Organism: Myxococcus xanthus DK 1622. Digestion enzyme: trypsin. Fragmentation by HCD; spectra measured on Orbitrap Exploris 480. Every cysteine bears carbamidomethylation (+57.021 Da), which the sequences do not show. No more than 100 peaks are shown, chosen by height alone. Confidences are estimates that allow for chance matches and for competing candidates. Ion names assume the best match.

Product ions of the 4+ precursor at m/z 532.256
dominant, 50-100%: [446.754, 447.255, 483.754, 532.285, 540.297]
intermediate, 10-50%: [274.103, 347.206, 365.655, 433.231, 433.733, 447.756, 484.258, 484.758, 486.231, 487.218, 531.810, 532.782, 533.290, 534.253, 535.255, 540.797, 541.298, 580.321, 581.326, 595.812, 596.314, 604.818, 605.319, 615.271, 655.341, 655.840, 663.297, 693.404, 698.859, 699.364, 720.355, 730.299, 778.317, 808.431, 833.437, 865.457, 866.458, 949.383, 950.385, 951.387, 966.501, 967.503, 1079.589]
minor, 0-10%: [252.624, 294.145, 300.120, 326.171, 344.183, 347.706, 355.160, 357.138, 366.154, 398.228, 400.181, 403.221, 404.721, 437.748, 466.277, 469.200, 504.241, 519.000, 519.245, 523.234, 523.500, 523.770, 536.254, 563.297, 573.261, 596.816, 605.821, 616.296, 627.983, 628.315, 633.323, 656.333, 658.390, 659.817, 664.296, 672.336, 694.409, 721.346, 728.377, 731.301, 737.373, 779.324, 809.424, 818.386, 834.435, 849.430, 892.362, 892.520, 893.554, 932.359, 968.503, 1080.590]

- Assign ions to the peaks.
  274.103 [internal TGD]; 326.171 [internal TEL-18]; 344.183 [internal TEL]; 347.206 [y5^2]; 347.706 [y5^2 M+1]; 355.160 [b3-18]; 357.138 [b6-17^2]; 365.655 [b6^2]; 366.154 [b6^2 M+1]; 404.721 [y6^2]; 433.231 [y7^2]; 433.733 [y7^2 M+1]; 466.277 [y3]; 469.200 [b4-18]; 483.754 [y8^2]; 484.258 [y8^2 M+1]; 484.758 [y8^2 M+2]; 486.231 [internal KNQD]; 487.218 [b4]; 540.297 [y9^2]; 540.797 [y9^2 M+1]; 541.298 [y9^2 M+2]; 563.297 [y4-17]; 580.321 [y4]; 581.326 [y4 M+1]; 595.812 [y10-18^2]; 596.314 [y10-18^2 M+1]; 596.816 [y10-18^2 M+2]; 604.818 [y10^2]; 605.319 [y10^2 M+1]; 605.821 [y10^2 M+2]; 615.271 [b5]; 627.983 [y16^3]; 628.315 [y16^3 M+1]; 655.341 [y11^2]; 655.840 [y11^2 M+1]; 693.404 [y5]; 694.409 [y5 M+1]; 698.859 [y12^2]; 699.364 [y12^2 M+1]; 730.299 [b6]; 731.301 [b6 M+1]; 808.431 [y6]; 865.457 [y7]; 866.458 [y7 M+1]; 966.501 [y8]; 967.503 [y8 M+1]; 968.503 [y8 M+2]; 1079.589 [y9]; 1080.590 [y9 M+1]

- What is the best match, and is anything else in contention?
  DEKNQDSTELTGDINYRK (99%)
Further peaks fit a co-eluting peptide: LGNDEPMMR/2 at m/z 531.74, with 400.181 [b4]; 534.253 [y4]; 663.297 [y5]; 892.362 [y7]; 949.383 [y8]